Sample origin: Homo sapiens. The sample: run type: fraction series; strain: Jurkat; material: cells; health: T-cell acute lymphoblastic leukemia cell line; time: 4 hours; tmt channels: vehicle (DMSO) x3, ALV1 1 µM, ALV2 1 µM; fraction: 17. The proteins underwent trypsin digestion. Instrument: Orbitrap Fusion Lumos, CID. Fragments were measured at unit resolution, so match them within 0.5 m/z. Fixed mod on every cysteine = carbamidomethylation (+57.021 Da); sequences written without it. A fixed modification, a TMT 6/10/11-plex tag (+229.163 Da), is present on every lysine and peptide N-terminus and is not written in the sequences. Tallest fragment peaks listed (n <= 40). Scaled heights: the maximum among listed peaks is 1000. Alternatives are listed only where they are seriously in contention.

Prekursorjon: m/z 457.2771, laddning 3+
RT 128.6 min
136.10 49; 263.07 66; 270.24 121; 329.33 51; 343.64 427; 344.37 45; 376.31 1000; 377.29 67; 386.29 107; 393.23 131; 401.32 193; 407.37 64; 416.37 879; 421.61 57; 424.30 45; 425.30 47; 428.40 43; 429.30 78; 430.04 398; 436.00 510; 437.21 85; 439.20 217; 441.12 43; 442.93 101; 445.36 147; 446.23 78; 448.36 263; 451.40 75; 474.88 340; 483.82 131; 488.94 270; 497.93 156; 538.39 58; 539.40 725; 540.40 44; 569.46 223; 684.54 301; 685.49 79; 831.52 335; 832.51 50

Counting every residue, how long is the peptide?
Its length is 7 residues.

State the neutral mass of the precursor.
Applying (m/z − 1.00728) × 3 yields 1368.809 Da.

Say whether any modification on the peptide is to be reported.
Yes, as follows: oxidation on M5.

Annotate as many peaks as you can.
376.31 = y1; 539.40 = y2; 270.24 = y2²⁺; 343.64 = y3²⁺; 401.32 = y4²⁺; 569.46 = b3; 684.54 = b4; 831.52 = b5; 416.37 = b5²⁺; 497.93 = b6²⁺; 407.37 = b5-H2O²⁺; 488.94 = b6-H2O²⁺; 428.40 = a2; 451.40 = prec-H2O³⁺; 136.10 = immonium Y; 377.29 = y1 iso1; 540.40 = y2 iso1; 685.49 = b4 iso1; 832.51 = b5 iso1

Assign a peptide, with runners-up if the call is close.
* LLLDM[Oxidation]YK	confident

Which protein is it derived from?
E3 ubiquitin-protein ligase BRE1B (RNF40, O75150), residues 671 to 677.

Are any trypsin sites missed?
Count: 0.